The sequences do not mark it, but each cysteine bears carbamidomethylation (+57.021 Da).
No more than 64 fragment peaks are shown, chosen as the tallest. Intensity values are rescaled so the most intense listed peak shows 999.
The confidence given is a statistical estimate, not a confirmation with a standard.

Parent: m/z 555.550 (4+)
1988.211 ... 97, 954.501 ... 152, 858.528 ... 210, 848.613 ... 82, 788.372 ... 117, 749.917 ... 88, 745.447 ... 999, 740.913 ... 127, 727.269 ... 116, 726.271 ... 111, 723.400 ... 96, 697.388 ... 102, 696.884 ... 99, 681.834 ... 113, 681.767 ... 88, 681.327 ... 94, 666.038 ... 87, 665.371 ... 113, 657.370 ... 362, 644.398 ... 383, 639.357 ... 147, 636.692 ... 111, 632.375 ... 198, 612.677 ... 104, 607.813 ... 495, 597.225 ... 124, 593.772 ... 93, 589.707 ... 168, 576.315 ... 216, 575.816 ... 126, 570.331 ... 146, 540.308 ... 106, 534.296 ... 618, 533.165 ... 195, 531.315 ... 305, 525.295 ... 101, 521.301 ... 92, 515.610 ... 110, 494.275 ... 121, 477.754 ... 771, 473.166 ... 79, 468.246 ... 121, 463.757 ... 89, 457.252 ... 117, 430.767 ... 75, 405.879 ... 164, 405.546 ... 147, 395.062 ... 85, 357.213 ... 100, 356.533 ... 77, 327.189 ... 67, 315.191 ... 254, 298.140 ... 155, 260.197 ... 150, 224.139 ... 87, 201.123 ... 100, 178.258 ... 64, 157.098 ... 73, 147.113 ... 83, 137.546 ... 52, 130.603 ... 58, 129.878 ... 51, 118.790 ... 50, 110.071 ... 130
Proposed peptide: RKGDLSPAELM[Oxidation]M[Oxidation]LTIGDVIK [confident, 99%]
Modifications: oxidation on M11 and oxidation on M12 | Chemical formula: C95H167N25O31S2 | Bond coverage: 12 of 19 | Organism: Homo sapiens | Precursor neutral mass: 2218.171 Da | Order not fixed by the main ion series: R1-D4, P7-E9, G16-V18
Annotated peaks: 130.603: y2^2; 147.113: y1; 201.123: internal-LS; 260.197: y2; 298.140: internal-PAE; 356.533: b10^3; 405.546: b11^3; 405.879: b11^3 13C; 457.252: b4; 477.754: b9^2; 525.295: b10-18^2; 531.315: y5; 534.296: b10^2; 570.331: b5; 607.813: b11^2; 639.357: b6-18; 644.398: y6; 657.370: b6; 681.327: b12^2; 681.834: b12^2 13C; 745.447: y7; 858.528: y8; 954.501: b9

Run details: Source species: Homo sapiens. Structural study of the dynactin complex combining cryo-EM with crosslinking mass spectrometry to build models of the shoulder and pointed end. Purified dynactin was crosslinked with BS3, digested, and crosslinked peptides were enriched by strong cation exchange and size exclusion chromatography fractionation before LC-MS/MS; crosslinks support subunit assignment. Recorded for this sample: run type: fraction series; material: purified dynactin complex from brain; treatment: BS3 crosslinking; dose: 1.5 mM BS3; time: 2 hours crosslinking at 4 °C; extract: strong cation exchange crosslink enrichment; fraction: SCX fractions 22-23. The digestion used trypsin. Acquisition instrument: Orbitrap Fusion Lumos.